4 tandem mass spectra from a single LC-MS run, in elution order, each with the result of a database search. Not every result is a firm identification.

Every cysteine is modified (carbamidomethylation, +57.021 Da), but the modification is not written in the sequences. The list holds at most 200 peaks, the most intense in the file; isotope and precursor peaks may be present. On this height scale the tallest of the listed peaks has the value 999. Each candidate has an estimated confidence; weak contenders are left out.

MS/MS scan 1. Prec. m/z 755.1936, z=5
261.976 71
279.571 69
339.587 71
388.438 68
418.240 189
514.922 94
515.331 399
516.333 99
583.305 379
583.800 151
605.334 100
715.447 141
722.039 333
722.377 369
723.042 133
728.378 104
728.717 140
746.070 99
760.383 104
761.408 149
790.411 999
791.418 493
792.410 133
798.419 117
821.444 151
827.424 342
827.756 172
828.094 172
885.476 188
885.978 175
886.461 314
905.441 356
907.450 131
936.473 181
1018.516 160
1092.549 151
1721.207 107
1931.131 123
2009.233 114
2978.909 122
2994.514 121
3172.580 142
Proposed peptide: TKEEVDRGHIPGSIHIPVDTVESALALDPAEFQAK isolated at M+2
Confidence in the match: low
Peak identities:
| m/z | ion |
|---|---|
| 790.411 | y7 |
| 791.418 | y7 M+1 |
| 583.305 | b10++ |
| 905.441 | y8 |
| 885.476 | b16++ |
| 885.978 | b16++ M+1 |
| 1018.516 | y9 |
| 760.383 | b14++ |

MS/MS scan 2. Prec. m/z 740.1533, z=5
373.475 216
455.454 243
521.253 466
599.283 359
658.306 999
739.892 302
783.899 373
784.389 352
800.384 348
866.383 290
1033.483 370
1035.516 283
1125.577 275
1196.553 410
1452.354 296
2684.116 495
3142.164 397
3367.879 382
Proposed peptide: TTKTEVCSFTKDDDTATGAVGVLTYDLFHMQSR isolated at M+2
Confidence in the match: low
Peak identities:
| m/z | ion |
|---|---|
| 658.306 | y5 |
| 521.253 | y4 |
| 1196.553 | y9 |
| 783.899 | y13++ |
| 1033.483 | y8 |

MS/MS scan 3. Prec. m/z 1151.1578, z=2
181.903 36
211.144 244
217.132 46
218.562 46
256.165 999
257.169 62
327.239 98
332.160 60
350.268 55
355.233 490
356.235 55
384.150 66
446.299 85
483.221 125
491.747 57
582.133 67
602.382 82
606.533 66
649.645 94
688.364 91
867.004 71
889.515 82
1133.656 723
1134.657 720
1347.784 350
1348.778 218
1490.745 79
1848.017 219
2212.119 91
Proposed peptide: GVVVVN[Deamidated]GQTVTLPFSLSGVSIVK
Confidence in the match: fairly high
Molecular formula: C105H177N25O32
Theoretical neutral mass: 2300.2991 Da
Stretches of unproven order: G1-V3, G7-V10, T11-L12, P13-S17, G18-V19, S20-K23
Peak identities:
| m/z | ion |
|---|---|
| 256.165 | b3 |
| 1133.656 | y11 |
| 1134.657 | y11 M+1 |
| 355.233 | b4 |
| 1347.784 | y13 |
| 211.144 | LP internal |
| 1848.017 | y18 |
| 1348.778 | y13 M+1 |
| 327.239 | a4 |
| 446.299 | y4 |
| 602.382 | y6 |
| 867.004 | y17++ |
| 257.169 | b3 M+1 |
| 332.160 | PFS internal |
| 356.235 | b4 M+1 |

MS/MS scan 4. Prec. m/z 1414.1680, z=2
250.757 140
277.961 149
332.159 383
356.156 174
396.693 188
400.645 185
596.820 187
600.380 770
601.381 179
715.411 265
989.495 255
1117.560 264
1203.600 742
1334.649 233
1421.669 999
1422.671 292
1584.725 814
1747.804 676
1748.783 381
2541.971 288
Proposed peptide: SVPAYFAETLYYSMSGAGTDDQALIR isolated at M+1
Confidence in the match: fairly high
Molecular formula: C126H188N30O42S
Theoretical neutral mass: 2825.3218 Da
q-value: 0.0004
Stretches of unproven order: S1-L10, S15-D20, Q22-R26
Peak identities:
| m/z | ion |
|---|---|
| 1421.669 | y14 |
| 1584.725 | y15 |
| 600.380 | y5 |
| 1203.600 | y12 |
| 1747.804 | y16 |
| 332.159 | PAY internal |
| 1422.671 | y14 M+1 |
| 715.411 | y6 |
| 1334.649 | y13 |
| 601.381 | y5 M+1 |

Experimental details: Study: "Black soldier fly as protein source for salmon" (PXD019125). The sample was obtained from Salmo salar. The study tested how diets with graded levels of black soldier fly larvae meal or paste, replacing part of the protein of a fishmeal and plant protein control diet, affect gut health, immune response and the skin mucus proteome of pre-smolt Atlantic salmon. Seven diets (two controls, three larvae meal levels, two larvae paste levels) were fed to triplicate tanks for seven weeks, and skin mucus from three fish per diet was analysed by label-free proteomics. Sample details: material: skin mucus; time: 7 weeks of feeding. Digestion enzyme: trypsin. Mass spectrometer: Q Exactive. Fragmentation method: HCD.